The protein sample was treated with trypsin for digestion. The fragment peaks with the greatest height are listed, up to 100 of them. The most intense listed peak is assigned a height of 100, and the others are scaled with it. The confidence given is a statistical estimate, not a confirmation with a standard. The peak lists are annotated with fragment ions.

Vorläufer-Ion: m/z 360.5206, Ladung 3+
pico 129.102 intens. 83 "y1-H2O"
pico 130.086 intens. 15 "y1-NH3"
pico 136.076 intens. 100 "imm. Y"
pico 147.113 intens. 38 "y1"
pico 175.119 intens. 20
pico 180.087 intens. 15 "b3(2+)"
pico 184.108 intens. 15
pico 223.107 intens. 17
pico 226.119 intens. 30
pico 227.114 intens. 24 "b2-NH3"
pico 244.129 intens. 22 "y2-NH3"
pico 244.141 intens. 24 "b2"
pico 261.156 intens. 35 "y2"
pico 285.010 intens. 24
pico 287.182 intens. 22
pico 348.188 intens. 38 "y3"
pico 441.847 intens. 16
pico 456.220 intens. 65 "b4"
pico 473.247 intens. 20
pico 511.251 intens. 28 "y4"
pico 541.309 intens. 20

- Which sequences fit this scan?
  SRDPIYSNK (near certain)

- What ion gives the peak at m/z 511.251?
  The annotation at m/z 511.251 is y4, which stands for the last 4 residues (YSNK), charge 1+.